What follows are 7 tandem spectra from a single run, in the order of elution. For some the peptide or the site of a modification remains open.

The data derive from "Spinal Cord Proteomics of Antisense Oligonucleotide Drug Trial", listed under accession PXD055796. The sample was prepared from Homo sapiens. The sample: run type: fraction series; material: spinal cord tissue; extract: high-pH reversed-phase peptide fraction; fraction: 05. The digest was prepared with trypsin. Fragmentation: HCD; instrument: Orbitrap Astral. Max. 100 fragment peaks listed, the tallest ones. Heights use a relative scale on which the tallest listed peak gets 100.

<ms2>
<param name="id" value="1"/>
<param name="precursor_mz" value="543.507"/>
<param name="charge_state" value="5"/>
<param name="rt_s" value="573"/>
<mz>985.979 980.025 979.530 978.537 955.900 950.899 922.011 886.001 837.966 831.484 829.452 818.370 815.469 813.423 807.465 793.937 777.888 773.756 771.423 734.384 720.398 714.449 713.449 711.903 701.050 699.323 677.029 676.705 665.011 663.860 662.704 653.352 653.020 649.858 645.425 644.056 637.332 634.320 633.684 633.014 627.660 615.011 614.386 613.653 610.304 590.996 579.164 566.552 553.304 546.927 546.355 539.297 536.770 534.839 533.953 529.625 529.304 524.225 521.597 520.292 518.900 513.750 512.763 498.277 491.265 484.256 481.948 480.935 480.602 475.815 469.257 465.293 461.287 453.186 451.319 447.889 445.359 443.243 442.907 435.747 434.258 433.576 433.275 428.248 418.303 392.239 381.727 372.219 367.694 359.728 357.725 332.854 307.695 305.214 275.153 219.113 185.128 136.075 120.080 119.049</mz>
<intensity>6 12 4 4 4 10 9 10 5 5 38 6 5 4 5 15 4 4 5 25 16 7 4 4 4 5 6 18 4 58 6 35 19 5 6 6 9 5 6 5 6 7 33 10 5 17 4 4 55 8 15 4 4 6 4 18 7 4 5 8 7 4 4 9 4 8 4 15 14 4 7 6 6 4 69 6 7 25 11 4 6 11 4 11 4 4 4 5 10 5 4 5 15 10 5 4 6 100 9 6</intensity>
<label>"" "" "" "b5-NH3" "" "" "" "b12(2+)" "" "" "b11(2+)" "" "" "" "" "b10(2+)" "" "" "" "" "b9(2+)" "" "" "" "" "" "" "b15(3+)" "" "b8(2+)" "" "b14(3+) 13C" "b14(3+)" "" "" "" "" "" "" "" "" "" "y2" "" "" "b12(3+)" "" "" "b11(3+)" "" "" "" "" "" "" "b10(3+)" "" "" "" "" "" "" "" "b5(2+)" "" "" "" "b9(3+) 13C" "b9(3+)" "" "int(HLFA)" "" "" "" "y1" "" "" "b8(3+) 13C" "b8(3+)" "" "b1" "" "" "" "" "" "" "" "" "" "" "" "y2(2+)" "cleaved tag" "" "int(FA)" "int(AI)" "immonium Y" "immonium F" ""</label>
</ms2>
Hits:
1. [TMTpro]-ELYERPPHLFAIADAAYK[TMTpro] with an M+1 precursor	high
Protein: Unconventional myosin-Id (MYO1D, O94832) | Location: 70-87 | Observed mass: 2712.499 Da (M+1 peak) | Order taken from the database: L2-R5, P6-H8, A13-D14

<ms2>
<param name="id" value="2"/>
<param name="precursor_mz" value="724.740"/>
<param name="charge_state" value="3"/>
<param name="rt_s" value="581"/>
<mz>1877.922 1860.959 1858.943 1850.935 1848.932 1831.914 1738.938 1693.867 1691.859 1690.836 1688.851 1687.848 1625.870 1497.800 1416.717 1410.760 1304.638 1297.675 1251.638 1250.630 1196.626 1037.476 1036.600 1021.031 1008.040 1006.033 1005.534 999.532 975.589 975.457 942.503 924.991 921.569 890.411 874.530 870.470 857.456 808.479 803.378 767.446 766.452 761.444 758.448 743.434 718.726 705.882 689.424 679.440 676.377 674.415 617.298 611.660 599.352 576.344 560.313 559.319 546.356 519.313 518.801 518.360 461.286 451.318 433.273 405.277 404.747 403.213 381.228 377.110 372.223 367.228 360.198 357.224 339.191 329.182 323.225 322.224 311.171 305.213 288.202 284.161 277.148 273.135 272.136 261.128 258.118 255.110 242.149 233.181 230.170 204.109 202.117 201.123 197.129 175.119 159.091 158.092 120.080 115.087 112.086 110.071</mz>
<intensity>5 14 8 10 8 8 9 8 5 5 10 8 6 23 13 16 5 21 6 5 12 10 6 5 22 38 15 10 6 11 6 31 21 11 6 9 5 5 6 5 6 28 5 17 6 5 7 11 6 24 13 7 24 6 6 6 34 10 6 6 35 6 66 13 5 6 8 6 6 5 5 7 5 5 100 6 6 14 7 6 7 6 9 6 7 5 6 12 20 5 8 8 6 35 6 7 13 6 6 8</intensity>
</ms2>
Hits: not identified
Observed mass: 2171.198 Da

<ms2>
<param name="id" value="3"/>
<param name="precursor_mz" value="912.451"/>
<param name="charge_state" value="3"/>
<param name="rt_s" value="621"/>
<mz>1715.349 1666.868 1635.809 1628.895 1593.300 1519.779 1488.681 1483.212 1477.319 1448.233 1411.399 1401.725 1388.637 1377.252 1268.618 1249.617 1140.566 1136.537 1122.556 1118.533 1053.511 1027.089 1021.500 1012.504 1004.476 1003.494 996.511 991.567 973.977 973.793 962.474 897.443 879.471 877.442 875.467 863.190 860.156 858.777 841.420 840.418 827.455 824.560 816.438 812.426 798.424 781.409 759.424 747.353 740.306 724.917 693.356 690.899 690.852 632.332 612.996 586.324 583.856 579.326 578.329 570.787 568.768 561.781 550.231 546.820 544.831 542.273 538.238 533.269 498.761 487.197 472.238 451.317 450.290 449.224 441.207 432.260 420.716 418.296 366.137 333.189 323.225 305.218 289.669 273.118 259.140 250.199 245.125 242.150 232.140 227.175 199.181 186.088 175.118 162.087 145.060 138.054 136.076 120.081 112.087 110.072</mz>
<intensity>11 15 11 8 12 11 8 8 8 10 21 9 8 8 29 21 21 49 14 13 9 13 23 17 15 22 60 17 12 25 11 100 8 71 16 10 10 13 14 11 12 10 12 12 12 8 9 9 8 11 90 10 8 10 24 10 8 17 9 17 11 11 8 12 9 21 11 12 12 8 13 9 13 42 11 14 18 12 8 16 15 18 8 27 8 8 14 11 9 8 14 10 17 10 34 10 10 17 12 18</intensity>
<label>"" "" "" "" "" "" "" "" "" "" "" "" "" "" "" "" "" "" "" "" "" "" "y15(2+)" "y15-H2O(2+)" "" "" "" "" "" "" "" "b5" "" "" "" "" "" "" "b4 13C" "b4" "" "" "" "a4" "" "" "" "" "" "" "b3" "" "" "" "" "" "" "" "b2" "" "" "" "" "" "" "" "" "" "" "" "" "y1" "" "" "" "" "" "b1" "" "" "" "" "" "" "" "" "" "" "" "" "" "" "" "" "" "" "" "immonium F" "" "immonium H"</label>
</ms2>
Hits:
1. [TMTpro]-IC[Carbamidomethyl]DFGTAC[Carbamidomethyl]DIQTHMTNNK[TMTpro] with an M+1 precursor	very low
Observed mass: 2734.331 Da (M+1 peak)

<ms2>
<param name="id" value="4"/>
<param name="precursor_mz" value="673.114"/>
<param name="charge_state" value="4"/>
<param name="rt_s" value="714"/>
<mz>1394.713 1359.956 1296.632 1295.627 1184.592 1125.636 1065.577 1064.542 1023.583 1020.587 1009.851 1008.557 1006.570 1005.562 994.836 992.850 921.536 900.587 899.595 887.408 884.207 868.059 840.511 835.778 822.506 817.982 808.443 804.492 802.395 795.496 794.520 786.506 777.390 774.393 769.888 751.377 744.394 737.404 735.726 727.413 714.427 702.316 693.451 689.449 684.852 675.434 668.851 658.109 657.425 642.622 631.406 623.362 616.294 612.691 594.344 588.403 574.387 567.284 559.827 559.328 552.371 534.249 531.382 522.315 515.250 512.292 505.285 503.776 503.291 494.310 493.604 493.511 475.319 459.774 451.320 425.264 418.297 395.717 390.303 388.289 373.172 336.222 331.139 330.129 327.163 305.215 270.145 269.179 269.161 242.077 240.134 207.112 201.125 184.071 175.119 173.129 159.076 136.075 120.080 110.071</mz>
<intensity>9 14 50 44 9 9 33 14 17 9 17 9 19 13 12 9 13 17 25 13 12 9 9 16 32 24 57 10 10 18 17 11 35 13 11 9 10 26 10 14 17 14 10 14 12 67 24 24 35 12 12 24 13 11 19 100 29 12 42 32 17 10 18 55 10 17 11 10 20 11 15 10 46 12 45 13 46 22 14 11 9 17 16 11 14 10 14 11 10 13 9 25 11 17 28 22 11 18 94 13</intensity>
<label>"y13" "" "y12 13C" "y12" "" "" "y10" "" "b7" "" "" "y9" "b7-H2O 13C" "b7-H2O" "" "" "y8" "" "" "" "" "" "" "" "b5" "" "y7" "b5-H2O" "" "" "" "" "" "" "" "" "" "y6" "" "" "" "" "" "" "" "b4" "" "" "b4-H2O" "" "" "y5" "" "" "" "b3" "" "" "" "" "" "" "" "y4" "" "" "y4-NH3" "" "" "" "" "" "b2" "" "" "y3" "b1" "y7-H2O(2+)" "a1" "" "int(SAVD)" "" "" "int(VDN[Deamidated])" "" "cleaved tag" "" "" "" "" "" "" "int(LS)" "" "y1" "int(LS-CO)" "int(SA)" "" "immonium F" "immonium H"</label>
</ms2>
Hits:
1. [TMTpro]-LGLSFNSISAVDN[Deamidated]GSLANTPHLR with an M+1 precursor	fairly high
Protein: Decorin (DCN, P07585) | Location: 250-272 | Observed mass: 2688.427 Da (M+1 peak) | Order taken from the database: N6-S7, I8-A10, D12-N13, H21-L22

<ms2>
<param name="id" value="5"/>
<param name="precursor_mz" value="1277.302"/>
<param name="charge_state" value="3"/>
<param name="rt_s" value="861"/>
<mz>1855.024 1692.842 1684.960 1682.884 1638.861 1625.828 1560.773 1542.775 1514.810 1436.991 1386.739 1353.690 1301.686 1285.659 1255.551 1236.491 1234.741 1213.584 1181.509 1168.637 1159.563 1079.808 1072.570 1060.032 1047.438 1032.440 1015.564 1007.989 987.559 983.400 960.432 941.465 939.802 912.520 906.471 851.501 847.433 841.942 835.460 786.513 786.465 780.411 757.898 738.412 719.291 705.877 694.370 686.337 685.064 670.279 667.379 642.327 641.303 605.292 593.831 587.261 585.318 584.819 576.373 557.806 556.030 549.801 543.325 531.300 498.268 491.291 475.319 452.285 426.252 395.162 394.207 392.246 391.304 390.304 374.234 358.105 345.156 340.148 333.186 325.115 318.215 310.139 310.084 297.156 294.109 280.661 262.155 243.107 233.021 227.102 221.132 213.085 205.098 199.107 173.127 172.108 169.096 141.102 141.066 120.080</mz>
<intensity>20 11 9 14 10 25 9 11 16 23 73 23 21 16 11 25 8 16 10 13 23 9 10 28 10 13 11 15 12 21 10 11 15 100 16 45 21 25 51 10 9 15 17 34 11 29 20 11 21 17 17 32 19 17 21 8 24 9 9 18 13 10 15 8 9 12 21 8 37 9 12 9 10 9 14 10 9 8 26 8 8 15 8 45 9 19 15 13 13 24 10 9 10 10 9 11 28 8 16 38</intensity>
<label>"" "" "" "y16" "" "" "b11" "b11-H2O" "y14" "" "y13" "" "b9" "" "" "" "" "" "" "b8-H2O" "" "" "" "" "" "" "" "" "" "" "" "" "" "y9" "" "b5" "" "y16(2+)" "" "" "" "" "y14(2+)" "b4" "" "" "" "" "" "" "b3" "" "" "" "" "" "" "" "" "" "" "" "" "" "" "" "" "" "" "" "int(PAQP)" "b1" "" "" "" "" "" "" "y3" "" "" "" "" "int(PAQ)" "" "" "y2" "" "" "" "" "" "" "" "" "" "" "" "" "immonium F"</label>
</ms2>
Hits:
1. [TMTpro]-SFQALYTAN[Deamidated]QMVNVC[Carbamidomethyl]DPAQPETFPVAQALASR	fairly high
Protein: Alpha-mannosidase 2C1 (MAN2C1, Q9NTJ4) | Location: 209-240 | Observed mass: 3828.884 Da | Order taken from the database: F2-Q3, Y6-N9, Q10-M11, V12-D16, P17-A18, P20-F23, P24-L29, S31-R32

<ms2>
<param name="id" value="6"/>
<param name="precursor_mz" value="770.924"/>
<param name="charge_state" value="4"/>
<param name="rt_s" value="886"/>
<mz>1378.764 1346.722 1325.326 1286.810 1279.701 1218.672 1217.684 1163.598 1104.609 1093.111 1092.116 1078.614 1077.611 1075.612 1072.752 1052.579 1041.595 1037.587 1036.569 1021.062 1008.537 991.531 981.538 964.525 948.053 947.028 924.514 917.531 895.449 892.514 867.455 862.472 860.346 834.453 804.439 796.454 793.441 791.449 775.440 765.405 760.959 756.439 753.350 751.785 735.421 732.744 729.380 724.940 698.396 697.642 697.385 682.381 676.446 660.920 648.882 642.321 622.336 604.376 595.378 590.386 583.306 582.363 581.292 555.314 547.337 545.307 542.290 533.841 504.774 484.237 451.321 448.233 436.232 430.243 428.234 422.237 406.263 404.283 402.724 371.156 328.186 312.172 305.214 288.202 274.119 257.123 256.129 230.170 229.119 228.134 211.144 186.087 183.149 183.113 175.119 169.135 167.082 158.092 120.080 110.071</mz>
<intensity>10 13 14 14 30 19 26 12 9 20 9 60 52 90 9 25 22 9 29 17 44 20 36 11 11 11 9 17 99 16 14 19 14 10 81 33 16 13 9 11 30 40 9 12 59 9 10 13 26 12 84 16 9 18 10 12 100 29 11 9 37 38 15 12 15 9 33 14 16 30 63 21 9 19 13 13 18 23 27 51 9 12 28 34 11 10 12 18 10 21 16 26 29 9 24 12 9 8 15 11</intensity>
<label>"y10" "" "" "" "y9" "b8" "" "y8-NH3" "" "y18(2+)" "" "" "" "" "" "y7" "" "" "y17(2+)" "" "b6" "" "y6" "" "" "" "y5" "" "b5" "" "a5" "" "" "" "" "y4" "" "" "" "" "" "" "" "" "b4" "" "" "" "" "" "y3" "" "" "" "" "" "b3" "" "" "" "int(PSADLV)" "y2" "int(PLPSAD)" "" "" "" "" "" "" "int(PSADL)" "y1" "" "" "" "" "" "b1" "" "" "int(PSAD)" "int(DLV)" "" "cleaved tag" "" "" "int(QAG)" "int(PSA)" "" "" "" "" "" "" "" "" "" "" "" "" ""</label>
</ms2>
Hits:
1. [TMTpro]-TTDLC[Carbamidomethyl]IPLPSADLVVQAGQVDMK[TMTpro] with an M+1 precursor	high
Protein: Protein AHNAK2 (AHNAK2, Q8IVF2) | Location: 1868-1890 | Observed mass: 3079.667 Da (M+1 peak) | Order taken from the database: T2-D3, P7-L8, P9-L13, V15-Q16

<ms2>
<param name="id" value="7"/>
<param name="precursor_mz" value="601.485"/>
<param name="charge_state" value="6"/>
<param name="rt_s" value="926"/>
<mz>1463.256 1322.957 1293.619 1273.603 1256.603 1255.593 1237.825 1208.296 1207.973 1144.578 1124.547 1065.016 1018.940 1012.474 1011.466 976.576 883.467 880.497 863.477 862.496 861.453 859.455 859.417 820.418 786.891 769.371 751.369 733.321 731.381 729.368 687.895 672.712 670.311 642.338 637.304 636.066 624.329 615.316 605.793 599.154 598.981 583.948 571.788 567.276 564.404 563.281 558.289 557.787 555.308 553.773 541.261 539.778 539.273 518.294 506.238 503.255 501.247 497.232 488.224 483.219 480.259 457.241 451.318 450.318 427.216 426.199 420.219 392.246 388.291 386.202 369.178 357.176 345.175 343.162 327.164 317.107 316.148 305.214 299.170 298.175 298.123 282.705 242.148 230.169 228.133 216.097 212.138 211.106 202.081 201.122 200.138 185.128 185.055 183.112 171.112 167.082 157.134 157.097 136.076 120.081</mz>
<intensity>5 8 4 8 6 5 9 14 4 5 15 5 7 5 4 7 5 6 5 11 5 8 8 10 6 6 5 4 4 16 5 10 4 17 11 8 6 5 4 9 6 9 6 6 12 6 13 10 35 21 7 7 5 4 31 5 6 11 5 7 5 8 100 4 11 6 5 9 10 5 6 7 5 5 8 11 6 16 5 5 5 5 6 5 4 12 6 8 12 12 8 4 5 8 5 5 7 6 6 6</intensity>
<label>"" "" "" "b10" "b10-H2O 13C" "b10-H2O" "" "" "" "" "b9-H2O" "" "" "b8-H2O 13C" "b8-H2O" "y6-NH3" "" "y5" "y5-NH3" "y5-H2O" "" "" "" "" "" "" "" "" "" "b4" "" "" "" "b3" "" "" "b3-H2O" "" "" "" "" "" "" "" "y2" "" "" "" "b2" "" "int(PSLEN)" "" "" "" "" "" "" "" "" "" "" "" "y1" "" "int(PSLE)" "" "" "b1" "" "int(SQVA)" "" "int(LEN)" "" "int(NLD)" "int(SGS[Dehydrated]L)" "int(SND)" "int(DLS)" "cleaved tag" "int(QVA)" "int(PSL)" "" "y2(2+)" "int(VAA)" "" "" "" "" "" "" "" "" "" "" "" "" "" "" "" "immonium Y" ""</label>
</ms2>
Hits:
1. [TMTpro]-SYSSSSGS[Dehydrated]LMPSLENLDLSQVAAISNDLK[TMTpro]	very low
2. [TMTpro]-SYSSS[Dehydrated]SGSLMPSLENLDLSQVAAISNDLK[TMTpro]	very low
3. [TMTpro]-SYSSSS[Dehydrated]GSLMPSLENLDLSQVAAISNDLK[TMTpro]	very low
Observed mass: 3602.866 Da